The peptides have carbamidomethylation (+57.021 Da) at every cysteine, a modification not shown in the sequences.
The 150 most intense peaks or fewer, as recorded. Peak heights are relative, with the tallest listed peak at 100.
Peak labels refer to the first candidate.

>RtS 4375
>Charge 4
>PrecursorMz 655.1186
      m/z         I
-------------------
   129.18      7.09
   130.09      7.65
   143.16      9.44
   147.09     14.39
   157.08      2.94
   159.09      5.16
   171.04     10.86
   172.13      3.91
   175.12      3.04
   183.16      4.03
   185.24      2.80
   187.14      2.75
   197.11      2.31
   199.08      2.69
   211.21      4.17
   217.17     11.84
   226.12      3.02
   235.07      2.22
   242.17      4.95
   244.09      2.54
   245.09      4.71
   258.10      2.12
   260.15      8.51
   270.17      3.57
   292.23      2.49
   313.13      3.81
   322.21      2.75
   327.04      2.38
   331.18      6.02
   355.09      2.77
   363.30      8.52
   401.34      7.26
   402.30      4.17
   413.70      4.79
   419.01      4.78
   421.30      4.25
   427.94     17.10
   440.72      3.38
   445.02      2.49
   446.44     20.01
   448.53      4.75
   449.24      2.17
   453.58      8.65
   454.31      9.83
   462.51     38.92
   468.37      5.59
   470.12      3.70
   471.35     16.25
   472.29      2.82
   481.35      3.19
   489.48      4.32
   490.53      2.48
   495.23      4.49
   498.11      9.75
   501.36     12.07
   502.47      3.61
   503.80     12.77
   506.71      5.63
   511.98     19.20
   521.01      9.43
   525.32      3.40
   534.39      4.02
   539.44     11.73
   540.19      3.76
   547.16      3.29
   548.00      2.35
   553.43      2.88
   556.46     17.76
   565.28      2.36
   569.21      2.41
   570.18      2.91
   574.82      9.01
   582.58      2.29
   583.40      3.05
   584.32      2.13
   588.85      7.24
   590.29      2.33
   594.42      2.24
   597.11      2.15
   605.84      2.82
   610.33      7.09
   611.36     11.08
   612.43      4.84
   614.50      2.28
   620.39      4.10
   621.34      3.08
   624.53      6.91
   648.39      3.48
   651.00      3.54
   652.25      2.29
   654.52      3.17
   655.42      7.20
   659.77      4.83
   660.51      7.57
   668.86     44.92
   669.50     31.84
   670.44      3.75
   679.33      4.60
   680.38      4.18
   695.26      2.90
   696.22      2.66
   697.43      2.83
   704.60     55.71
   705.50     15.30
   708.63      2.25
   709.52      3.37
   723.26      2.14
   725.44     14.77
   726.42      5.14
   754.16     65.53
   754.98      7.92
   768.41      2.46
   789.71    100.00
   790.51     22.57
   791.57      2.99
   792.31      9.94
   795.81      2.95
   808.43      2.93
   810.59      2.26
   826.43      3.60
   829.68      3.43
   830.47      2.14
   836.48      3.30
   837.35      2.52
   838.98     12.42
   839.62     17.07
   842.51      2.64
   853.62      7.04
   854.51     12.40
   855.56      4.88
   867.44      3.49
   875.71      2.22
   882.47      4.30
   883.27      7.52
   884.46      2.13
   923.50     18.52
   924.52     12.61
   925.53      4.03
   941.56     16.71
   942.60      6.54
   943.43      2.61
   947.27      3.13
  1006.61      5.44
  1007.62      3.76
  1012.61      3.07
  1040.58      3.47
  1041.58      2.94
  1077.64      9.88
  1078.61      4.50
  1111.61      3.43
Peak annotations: 147.09 y1 +K; 260.15 y2 +I; 331.18 y3 +A; 501.36 y5 +VA; 842.51 y8 +PED; 668.86 y12 2+; 446.44 y12 3+; 704.60 y13 2+ +A; 789.71 y15 2+ +AV; 838.98 y16 2+ +V; 245.09 b2 +MI; 401.34 b3 +R; 611.36 b5 +PL; 725.44 b6 +N; 363.30 b6 2+; 854.51 b7 +E; 427.94 b7 2+; 941.56 b8 +S; 471.35 b8 2+; 1040.58 b9 +V; 923.50 b8-H2O; 217.17 a2; 556.46 b10 2+ or y10 2+; 754.16 y14 2+ or b14 2+; 502.47 y5 13C; 612.43 b5 13C; 726.42 b6 13C; 855.56 b7 13C; 942.60 b8 13C
Leading candidate: MIRPLNESVAVAPQIRPEDVAAIK [weak, 50%]; MIRPINESVAVAPQIRPEDVAAIK [weak, 50%]
Measured neutral mass: 2616.445 Da

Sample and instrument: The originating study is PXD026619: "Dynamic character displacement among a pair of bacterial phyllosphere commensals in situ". Species in the dataset: Rhizobium sp. Leaf68 and Sphingomonas sp. Leaf257. Digestion of the proteins employed trypsin. Tandem mass spectra were obtained on Orbitrap Fusion by means of HCD fragmentation. MS2 resolution: low (0.5 m/z tolerance).